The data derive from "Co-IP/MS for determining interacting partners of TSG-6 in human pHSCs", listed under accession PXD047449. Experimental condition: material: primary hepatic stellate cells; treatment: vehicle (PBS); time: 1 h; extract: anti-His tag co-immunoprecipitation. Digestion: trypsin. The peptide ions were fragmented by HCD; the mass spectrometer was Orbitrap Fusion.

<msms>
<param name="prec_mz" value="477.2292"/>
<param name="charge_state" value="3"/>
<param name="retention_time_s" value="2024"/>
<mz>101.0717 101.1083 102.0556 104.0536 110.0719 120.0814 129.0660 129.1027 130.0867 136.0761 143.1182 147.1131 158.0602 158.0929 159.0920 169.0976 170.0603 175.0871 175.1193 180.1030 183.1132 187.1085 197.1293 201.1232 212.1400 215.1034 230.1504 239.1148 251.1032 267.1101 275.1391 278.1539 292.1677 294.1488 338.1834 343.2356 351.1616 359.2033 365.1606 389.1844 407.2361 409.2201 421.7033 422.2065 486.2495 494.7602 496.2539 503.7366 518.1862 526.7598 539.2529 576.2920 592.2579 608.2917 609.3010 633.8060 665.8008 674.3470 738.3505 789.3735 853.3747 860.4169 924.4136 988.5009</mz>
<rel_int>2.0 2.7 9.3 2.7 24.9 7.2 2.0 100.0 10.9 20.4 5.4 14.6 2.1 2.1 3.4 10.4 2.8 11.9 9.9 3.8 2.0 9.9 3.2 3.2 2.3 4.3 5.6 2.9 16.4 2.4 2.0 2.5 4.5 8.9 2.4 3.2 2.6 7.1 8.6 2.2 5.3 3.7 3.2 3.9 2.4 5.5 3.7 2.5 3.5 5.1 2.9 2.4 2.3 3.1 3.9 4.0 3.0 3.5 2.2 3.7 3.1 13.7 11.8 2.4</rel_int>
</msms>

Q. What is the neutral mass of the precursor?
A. Result 1428.666 Da; calc: (m/z − 1.00728) × 3.

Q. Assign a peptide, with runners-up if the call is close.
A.
1. VDYKADEW[+15.9949]LM[+15.9949]K: 90%

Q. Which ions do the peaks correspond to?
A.
y1 147.1131
y2 294.1488
y3 407.2361
y4 609.3010
y5 738.3505
y6 853.3747
y7 924.4136
y8++ 526.7598
y9++ 608.2917
y10++ 665.8008
b2 215.1034
y1-H2O 129.1027
y1-NH3 130.0867
y2-CH4SO 230.1504
y3-CH4SO 343.2356
y7-CH4SO 860.4169
y8-CH4SO++ 494.7602
y9-CH4SO++ 576.2920
y10-CH4SO++ 633.8060
a2 187.1085
int. ADEW[+15.9949] 518.1862
imm(K) 101.1083
imm(E) 102.0556
imm(M) 104.0536
imm(Y) 136.0761
imm(W) 159.0920